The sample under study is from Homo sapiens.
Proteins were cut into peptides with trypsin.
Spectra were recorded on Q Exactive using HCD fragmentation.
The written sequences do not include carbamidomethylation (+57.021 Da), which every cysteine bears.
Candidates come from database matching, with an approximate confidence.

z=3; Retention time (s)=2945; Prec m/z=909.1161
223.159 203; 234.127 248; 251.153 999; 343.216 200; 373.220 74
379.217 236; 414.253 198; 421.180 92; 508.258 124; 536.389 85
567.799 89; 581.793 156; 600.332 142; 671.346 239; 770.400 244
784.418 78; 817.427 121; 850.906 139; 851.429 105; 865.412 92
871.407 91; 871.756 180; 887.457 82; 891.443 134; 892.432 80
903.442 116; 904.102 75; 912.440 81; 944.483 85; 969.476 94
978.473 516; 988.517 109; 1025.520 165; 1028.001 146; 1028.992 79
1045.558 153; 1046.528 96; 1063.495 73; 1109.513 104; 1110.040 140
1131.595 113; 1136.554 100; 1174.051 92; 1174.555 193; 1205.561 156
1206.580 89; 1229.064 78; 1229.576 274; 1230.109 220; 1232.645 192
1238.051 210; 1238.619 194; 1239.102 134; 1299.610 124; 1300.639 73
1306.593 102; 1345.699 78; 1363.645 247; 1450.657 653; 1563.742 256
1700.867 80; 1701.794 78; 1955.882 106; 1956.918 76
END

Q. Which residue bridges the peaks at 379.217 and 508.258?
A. A difference of 129.041 is observed; it matches glutamate (E), residue mass 129.043.

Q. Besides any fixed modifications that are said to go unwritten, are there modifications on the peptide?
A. No modifications to list.

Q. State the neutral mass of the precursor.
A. The neutral mass is 2724.326 Da, from (m/z − 1.00728) × 3.

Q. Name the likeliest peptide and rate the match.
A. LHQEYVPSAHLSGTCTCLAWAPAR, 0.99

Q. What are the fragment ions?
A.
* 223.159 = a2
* 251.153 = b2
* 343.216 = y3
* 379.217 = b3
* 414.253 = y4
* 508.258 = b4
* 581.793 = b10^2
* 600.332 = y5
* 770.400 = b6
* 850.906 = y15^2
* 903.442 = precursor-NH3^3
* 944.483 = y8
* 969.476 = y18-H2O^2
* 978.473 = y18^2
* 1025.520 = b9
* 1028.001 = y19^2
* 1063.495 = b19^2
* 1109.513 = y20^2
* 1174.051 = y21^2
* 1174.555 = y21^2 isotope
* 1205.561 = y10
* 1229.064 = y22-H2O^2
* 1229.576 = y22-NH3^2
* 1306.593 = y11
* 1363.645 = y12
* 1450.657 = y13
* 1563.742 = y14